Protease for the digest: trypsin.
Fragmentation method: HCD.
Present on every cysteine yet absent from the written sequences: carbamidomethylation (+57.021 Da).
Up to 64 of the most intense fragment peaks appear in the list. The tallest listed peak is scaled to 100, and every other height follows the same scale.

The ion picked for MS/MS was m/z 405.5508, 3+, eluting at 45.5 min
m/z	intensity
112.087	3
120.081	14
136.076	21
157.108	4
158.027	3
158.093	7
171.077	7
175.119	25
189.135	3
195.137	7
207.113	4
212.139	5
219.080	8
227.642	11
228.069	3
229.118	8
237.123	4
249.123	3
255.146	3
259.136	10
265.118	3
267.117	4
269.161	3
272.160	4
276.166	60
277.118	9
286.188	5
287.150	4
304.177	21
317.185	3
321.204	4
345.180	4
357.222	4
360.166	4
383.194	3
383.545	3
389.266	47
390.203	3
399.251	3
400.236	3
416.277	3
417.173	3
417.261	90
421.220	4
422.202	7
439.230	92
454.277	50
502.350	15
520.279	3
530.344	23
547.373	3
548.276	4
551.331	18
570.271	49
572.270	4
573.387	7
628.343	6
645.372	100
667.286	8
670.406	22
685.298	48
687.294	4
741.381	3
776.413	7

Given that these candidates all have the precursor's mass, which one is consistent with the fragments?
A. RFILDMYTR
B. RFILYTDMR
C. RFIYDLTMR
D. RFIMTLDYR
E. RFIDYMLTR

Candidate A. For the b and y ions, the match counts are 10 for A, 5 for B, 3 for C, 4 for D and 4 for E.

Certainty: high, 99%
Fragment annotation: 112.087 -> immonium R-NH3, 120.081 -> immonium F, 136.076 -> immonium Y, 157.108 -> y1-H2O, 158.093 -> y1-NH3, 175.119 -> y1, 229.118 -> internal-LD, 237.123 -> internal-YT-CO, 265.118 -> internal-YT, 276.166 -> y2, 287.150 -> b2-NH3, 304.177 -> b2, 389.266 -> a3, 399.251 -> b3-H2O, 400.236 -> b3-NH3, 417.261 -> b3, 421.220 -> y3-H2O, 422.202 -> y3-NH3, 439.230 -> y3, 502.350 -> a4, 530.344 -> b4, 570.271 -> y4, 628.343 -> b5-NH3, 645.372 -> b5, 667.286 -> y5-H2O, 685.298 -> y5, 776.413 -> b6